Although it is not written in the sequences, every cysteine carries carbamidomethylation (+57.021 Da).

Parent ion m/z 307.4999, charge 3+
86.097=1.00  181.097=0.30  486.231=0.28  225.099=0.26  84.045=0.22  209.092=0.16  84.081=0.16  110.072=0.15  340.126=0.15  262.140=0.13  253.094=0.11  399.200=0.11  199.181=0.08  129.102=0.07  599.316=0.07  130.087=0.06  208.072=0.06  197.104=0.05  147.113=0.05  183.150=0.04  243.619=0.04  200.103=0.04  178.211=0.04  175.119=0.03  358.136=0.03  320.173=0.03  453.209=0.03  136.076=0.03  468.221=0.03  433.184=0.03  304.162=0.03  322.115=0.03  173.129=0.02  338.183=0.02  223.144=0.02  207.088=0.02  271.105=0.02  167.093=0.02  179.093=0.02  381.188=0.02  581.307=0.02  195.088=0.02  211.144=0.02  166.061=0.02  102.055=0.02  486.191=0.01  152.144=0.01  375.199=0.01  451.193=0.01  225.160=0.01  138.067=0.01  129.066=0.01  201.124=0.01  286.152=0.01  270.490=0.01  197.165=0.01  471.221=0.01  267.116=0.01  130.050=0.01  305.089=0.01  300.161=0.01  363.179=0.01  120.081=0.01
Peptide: (-18.01)-EPIISHDK
Confidence in the match: very strong, 99%
Modified residues: cyclisation to pyroglutamate on the N-terminus
Formula: C41H65N11O13
Theoretical neutral mass: 919.4763 Da
Precursor mass error: +1.7 ppm
Explained intensity: 86%
Bond coverage: 7 of 7
Measured neutral mass: 919.478 Da
Residues whose order the peaks leave open: none
Annotation:
a1: 84.045
K-NH3 immonium: 84.081
L/I immonium: 86.097
E immonium: 102.055
H immonium: 110.072
y1-H2O: 129.102
y1-NH3: 130.087
y1: 147.113
internal-IS-CO: 173.129
a2: 181.097
internal-PI-CO: 183.150
internal-SH-CO: 197.104
y3++: 200.103
internal-IS: 201.124
internal-SH-H2O: 207.088
b2: 209.092
internal-PI: 211.144
internal-SH: 225.099
y4++: 243.619
internal-HD: 253.094
y2: 262.140
y7+++: 270.490
y5++: 300.161
b3-H2O: 304.162
internal-ISH-H2O: 320.173
internal-SHD-H2O: 322.115
internal-ISH: 338.183
internal-SHD: 340.126
y3-H2O: 381.188
y3: 399.200
internal-ISHD: 453.209
y4-H2O: 468.221
y4: 486.231
y5-H2O: 581.307
y5: 599.316

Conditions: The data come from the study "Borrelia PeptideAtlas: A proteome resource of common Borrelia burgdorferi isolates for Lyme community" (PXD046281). The specimen is from Borreliella burgdorferi.